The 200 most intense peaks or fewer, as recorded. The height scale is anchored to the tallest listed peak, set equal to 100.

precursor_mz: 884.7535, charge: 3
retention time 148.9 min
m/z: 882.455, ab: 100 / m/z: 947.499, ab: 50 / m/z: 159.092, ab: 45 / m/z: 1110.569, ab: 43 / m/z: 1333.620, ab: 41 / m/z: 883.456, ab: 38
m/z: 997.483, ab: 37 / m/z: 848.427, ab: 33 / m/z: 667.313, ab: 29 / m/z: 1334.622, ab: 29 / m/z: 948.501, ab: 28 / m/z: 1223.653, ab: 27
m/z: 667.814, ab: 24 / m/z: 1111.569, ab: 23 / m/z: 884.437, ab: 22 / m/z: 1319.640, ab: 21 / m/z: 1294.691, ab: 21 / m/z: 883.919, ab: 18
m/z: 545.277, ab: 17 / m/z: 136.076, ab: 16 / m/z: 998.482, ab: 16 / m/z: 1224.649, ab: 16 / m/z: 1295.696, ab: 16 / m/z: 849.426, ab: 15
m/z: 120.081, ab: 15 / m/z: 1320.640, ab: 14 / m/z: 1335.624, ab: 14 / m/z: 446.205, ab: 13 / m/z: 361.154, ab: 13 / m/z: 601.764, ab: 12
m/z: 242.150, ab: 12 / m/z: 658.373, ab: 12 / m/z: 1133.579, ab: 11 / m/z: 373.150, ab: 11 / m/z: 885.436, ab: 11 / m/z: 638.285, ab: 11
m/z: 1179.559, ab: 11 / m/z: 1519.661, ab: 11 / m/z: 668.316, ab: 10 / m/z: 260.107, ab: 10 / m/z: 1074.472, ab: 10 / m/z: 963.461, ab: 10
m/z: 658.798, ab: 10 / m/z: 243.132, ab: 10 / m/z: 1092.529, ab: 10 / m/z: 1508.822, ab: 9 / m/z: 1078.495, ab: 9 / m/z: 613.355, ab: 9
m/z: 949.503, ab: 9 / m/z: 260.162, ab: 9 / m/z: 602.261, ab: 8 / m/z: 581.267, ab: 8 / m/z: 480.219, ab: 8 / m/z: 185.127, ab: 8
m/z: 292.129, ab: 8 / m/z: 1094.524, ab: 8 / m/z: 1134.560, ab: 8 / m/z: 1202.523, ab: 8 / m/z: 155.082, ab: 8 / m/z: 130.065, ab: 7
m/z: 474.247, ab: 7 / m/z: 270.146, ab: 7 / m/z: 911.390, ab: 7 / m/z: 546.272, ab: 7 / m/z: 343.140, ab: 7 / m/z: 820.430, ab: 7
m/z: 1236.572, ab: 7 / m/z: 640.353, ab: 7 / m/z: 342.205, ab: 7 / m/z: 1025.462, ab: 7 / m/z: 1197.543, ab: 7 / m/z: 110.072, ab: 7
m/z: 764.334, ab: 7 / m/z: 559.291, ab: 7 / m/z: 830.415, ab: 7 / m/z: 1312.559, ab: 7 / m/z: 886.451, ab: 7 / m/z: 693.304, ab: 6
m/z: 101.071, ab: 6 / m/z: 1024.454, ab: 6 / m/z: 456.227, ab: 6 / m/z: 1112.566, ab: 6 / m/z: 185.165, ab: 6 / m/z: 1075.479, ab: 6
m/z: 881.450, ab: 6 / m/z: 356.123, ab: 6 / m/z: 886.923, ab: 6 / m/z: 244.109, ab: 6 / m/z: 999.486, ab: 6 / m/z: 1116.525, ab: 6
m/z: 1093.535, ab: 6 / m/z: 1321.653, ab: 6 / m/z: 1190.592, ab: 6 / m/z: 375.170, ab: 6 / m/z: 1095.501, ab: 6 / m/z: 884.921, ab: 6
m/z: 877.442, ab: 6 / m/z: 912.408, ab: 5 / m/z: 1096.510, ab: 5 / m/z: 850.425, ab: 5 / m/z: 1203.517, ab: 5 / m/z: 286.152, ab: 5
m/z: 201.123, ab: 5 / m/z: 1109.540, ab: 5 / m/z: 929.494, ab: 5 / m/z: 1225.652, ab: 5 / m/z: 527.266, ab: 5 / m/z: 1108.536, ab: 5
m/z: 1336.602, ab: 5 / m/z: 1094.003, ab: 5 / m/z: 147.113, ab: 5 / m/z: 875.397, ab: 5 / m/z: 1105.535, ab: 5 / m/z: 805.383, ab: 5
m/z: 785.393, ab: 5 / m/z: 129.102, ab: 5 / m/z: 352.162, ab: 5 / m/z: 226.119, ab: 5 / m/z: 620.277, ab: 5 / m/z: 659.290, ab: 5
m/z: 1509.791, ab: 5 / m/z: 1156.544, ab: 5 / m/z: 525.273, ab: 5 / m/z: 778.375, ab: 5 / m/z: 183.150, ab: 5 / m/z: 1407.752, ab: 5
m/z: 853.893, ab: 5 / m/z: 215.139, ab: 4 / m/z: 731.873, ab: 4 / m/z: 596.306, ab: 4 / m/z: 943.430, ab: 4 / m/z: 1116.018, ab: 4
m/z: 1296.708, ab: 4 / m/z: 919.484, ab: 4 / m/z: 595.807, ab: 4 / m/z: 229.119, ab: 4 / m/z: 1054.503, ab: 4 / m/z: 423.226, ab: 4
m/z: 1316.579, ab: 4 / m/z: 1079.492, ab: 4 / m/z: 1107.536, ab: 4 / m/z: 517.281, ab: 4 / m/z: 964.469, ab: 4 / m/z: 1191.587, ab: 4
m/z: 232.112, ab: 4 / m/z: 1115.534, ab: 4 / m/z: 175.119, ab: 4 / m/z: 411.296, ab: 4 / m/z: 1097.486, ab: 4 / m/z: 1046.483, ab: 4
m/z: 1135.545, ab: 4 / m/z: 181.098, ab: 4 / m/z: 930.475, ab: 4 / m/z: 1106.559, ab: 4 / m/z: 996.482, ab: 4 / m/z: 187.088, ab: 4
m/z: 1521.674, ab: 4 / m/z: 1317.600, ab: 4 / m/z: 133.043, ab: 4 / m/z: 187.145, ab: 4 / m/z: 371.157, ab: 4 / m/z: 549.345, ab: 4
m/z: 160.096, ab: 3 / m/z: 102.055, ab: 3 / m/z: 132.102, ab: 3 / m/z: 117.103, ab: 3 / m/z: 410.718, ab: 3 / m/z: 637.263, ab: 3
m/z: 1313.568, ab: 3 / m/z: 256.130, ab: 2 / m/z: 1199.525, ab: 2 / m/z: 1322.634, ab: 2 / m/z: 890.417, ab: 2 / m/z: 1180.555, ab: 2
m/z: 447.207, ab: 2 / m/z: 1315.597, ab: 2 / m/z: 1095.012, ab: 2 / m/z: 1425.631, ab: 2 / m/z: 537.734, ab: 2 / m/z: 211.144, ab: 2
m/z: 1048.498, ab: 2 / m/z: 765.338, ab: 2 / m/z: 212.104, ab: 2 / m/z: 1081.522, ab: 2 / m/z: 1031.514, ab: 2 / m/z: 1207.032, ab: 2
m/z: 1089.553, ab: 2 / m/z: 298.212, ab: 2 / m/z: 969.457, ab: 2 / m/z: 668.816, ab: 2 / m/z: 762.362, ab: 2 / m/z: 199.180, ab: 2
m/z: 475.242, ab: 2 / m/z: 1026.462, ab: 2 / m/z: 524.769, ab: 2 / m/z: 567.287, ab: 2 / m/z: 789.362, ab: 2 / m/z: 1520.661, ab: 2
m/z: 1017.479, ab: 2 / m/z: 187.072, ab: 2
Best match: VDHQTGPIVWGEPGTN[+0.9840]GQHAFYQL
Reliability: very strong, 98%
Modified residues: deamidation on N16 | Elemental formula: C120H170N32O37 | Precursor error: -0.7 ppm | Matched intensity: 39% | Bond coverage: 17 of 23 | Taxon: Homo sapiens
Fragment assignments: 101.071 [Q immonium], 102.055 [E immonium], 110.072 [H immonium], 120.081 [F immonium], 132.102 [y_1+], 136.076 [Y immonium], 159.092 [W immonium], 160.096 [W immonium isotope], 242.150 [y_2-H2O+], 243.132 [y_2-NH3+], 256.130 [internal TGP], 260.162 [y_2+], 352.162 [b_3+], 371.157 [internal PGTN[+0.9840]], 373.150 [internal WGE], 423.226 [y_3+], 474.247 [b_9++], 480.219 [b_4+], 567.287 [b_10++], 581.267 [b_5+], 595.807 [b_11++], 596.306 [b_11++ isotope], 620.277 [b_6-H2O+], 638.285 [b_6+], 658.798 [y_12-NH3++], 667.313 [y_12++], 667.814 [y_12++ isotope], 668.316 [y_12++ 2nd isotope], 668.816 [y_12++ 3rd isotope], 778.375 [y_6+], 820.430 [a_8+], 830.415 [b_8-H2O+], 848.427 [b_8+], 849.426 [b_8+ isotope], 850.425 [b_8+ 2nd isotope], 929.494 [b_9-H2O+], 930.475 [b_9-NH3+], 947.499 [b_9+], 948.501 [b_9+ isotope], 949.503 [b_9+ 2nd isotope], 963.461 [y_8+], 964.469 [y_8+ isotope], 1078.495 [y_9+], 1079.492 [y_9+ isotope], 1115.534 [b_21++], 1133.579 [b_10+], 1179.559 [y_10+], 1180.555 [y_10+ isotope], 1190.592 [b_11+], 1191.587 [b_11+ isotope], 1236.572 [y_11+], 1315.597 [y_12-H2O+], 1316.579 [y_12-NH3+], 1319.640 [b_12+], 1320.640 [b_12+ isotope], 1321.653 [b_12+ 2nd isotope], 1333.620 [y_12+], 1334.622 [y_12+ isotope], 1335.624 [y_12+ 2nd isotope], 1519.661 [y_14+], 1520.661 [y_14+ isotope], 1521.674 [y_14+ 2nd isotope]

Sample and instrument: Sample source (organism): Homo sapiens. Experimental condition: material: prostate tissue, FFPE radical prostatectomy; extract: whole cell protein extract, FASP digest; method: super-SILAC spike-in, SAX fractionation, Q Exactive. Fragmentation technique: HCD.